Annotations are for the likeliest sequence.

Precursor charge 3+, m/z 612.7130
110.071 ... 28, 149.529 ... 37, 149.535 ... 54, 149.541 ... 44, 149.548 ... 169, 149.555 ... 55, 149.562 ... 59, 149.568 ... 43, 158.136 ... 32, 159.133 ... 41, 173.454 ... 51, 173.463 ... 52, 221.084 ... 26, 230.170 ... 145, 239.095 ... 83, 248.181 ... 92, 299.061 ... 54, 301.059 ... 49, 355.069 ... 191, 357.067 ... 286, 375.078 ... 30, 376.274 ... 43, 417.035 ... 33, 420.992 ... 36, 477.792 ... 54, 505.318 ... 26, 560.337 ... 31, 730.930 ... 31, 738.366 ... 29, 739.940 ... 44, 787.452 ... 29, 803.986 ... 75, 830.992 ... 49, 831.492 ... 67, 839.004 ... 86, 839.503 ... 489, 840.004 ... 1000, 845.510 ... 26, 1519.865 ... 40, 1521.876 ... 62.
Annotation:
| m/z | ion |
|---|---|
| 376.274 | y1 +K[TMT6plex] |
| 505.318 | y2 +E |
| 845.510 | b3 +[TMT6plex]-EEK[TMT6plex] |
| 730.930 | b6++ +EK[TMT6plex]E |
| 230.170 | cleaved tag |
Sequences that fit:
* [TMT6plex]-EEK[TMT6plex]EK[TMT6plex]EK[TMT6plex] (30%)
* [TMT6plex]-K[TMT6plex]EEK[TMT6plex]EEK[TMT6plex] (15%)
* [TMT6plex]-EK[TMT6plex]EEK[TMT6plex]EK[TMT6plex] (10%)
More than one peptide fits the precursor and some of the fragments.
Precursor neutral mass: 1835.117 Da

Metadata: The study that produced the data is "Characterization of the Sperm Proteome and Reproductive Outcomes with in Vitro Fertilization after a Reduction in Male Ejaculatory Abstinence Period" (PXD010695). Species: Homo sapiens. Recorded for this sample: material: sperm from semen; clinical group: normal. Proteolysis was carried out with trypsin. How were the spectra acquired? On Orbitrap Fusion, using HCD.